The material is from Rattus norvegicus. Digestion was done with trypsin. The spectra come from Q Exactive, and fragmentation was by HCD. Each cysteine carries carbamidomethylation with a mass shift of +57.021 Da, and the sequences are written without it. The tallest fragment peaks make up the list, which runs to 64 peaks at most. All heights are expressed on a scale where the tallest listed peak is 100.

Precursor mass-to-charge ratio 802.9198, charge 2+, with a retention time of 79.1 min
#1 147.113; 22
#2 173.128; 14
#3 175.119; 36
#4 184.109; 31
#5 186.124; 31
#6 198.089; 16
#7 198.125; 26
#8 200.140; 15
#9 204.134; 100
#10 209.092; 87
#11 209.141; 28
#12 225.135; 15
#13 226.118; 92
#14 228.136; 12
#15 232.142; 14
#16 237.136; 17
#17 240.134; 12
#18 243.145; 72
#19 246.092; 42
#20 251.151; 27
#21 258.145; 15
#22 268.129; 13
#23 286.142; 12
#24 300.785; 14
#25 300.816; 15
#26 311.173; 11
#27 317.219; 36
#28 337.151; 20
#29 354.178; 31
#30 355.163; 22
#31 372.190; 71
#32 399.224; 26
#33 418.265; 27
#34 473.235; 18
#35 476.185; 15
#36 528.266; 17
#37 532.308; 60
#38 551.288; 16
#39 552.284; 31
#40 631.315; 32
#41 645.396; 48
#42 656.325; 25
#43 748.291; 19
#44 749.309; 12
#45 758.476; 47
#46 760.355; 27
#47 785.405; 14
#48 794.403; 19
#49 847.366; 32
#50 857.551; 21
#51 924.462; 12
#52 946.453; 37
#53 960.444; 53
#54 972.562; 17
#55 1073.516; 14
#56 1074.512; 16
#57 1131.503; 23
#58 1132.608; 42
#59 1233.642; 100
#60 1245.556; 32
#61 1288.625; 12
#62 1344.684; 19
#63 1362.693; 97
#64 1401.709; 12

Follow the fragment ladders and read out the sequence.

Neutral mass 1603.825 Da (precursor m/z 802.9198, 2+).

The y series goes from the C-terminus, and its starting value is water plus a proton (19.018):
y1 147.113: +128.095 = K
y2 204.134: +57.021 = G
y3 317.219: +113.085 = L/I
y4 418.265: +101.046 = T
y5 532.308: +114.043 = N
y6 645.396: +113.088 = L/I
y7 758.476: +113.080 = L/I
y8 857.551: +99.075 = V
y9 972.562: +115.011 = D
y10 1132.608: +160.046 = C(+57.02)
y11 1233.642: +101.034 = T
y12 1362.693: +129.051 = E
From the last y ion up to MH+: 242.14 = a gap, perhaps E + L/I, or K + N

b series (read from the N-terminus; start 1.007, a proton):
b2 243.145: +242.138 = a gap, perhaps E + L/I, or K + N
b3 372.190: +129.045 = E
b4 473.235: +101.045 = T
b6 748.291: +275.056 = a gap, perhaps C(+57.02) + D
b7 847.366: +99.075 = V
b8 960.444: +113.078 = L/I
b9 1073.516: +113.072 = L/I
b11 1288.625: +215.109 = a gap, perhaps K + S, or N + T, or Q + S
b12 1401.709: +113.084 = L/I
Step from the final b ion to the whole peptide (MH+ - H2O): 185.11 = a gap, perhaps G + K

Together the steps give [242.138]ETCDVLLNTLGK, with each open stretch written as its mass. L = Leu or Ile.

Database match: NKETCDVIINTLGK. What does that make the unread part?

The gap of 242.138 is NK, calculated 242.138.
The peptide's calculated mass is 1603.824 Da.

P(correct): 99%
Interpreted peaks:
- 147.113: y1 +K
- 204.134: y2 +G
- 317.219: y3 +L
- 418.265: y4 +T
- 532.308: y5 +N
- 645.396: y6 +I
- 758.476: y7 +I
- 857.551: y8 +V
- 972.562: y9 +D
- 1132.608: y10 +C
- 1233.642: y11 +T
- 1362.693: y12 +E
- 243.145: b2 +NK
- 372.190: b3 +E
- 473.235: b4 +T
- 748.291: b6 +CD
- 847.366: b7 +V
- 960.444: b8 +I
- 1073.516: b9 +I
- 1288.625: b11 +NT
- 1401.709: b12 +L
- 186.124: y2-18
- 1344.684: y12-18
- 225.135: b2-18
- 226.118: b2-17
- 354.178: b3-18
- 355.163: b3-17
- 528.266: b9-18^2+
- 794.403: precursor-17^2+
- 200.140: internal IN-28
- 228.136: internal IN
- 240.134: internal KE-18
- 258.145: internal KE
- 1074.512: b9 isotope